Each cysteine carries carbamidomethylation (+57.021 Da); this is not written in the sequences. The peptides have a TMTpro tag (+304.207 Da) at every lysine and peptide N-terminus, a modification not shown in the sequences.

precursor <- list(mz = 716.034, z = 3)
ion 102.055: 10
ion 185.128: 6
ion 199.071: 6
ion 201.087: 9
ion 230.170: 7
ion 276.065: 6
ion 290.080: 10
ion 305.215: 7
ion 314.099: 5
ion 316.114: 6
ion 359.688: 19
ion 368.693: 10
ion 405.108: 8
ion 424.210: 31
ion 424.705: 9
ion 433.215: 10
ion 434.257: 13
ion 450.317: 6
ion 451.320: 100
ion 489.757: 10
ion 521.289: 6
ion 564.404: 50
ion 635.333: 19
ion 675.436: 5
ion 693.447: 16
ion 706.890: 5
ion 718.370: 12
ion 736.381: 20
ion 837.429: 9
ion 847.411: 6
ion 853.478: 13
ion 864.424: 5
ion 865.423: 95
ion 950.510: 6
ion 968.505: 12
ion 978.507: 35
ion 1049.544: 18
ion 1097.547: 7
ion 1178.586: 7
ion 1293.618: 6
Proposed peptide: ESNTELAEDCEIK
Est. probability: 99%
Not ruled out: none in contention
Modifications: only the fixed ones | Molecular formula: C77[13C]14H150N18[15N]4O34S | Bonds covered: 12 of 12 | Protein: Kininogen-1 (Kng1, O08677) | Precursor neutral mass: 2145.080 Da | Order taken from the database: none
Peaks accounted for: 451.320 y1, 865.423 b5, 564.404 y2, 978.507 b6, 736.381 b4, 635.333 b3, 1049.544 b7, 693.447 y3, 853.478 y4, 434.257 b1, 718.370 b4-H2O, 968.505 y5, 102.055 imm(E), 290.080 CE internal, 201.087 AE internal, 837.429 a5, 405.108 EDC internal, 1178.586 b8, 305.215 whole tag, 1097.547 y6, 276.065 DC internal, 316.114 AED internal, 950.510 a6, 847.411 b5-H2O, 1293.618 b9, 521.289 b2, 185.128 LA internal, 675.436 y3-H2O

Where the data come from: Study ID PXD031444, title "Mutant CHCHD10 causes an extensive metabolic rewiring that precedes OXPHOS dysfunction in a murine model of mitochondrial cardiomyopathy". The analysed material came from Mus musculus. The sample: material: heart. Protease used: trypsin. Which instrument and fragmentation? Orbitrap Fusion Lumos and HCD.